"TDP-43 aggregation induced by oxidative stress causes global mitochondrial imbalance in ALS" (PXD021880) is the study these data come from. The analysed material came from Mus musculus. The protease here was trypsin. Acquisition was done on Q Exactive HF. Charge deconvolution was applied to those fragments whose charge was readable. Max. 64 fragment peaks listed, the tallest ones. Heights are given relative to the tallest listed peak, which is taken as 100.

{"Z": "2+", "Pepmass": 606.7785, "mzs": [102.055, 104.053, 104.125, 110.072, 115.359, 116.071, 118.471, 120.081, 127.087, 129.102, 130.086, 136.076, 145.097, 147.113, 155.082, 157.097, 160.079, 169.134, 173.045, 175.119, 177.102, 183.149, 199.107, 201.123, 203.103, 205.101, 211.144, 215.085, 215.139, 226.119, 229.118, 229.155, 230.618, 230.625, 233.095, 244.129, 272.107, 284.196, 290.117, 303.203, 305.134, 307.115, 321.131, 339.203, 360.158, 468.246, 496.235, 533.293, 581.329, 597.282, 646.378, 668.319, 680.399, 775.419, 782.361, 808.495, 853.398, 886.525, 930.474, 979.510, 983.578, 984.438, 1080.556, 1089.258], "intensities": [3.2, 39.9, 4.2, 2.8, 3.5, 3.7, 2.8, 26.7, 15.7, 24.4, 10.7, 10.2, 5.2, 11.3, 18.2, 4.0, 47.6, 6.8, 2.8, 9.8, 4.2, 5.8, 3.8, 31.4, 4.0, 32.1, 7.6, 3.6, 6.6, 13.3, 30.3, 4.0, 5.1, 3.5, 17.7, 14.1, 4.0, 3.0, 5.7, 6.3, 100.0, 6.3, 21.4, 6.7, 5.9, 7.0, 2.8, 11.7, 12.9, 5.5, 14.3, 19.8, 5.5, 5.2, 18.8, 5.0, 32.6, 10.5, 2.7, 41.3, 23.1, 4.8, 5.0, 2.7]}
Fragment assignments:
104.053 → M immonium
120.081 → F immonium
175.119 → y1
201.123 → a2
229.118 → b2
360.158 → b3
496.235 → y3
597.282 → y4
668.319 → y5
782.361 → y6
853.398 → y7
984.438 → y8
Top candidate: DLMANATC[+71.0371]FR
Probability: 75%
Could also be: other, 25%
Observed mass: 1211.542 Da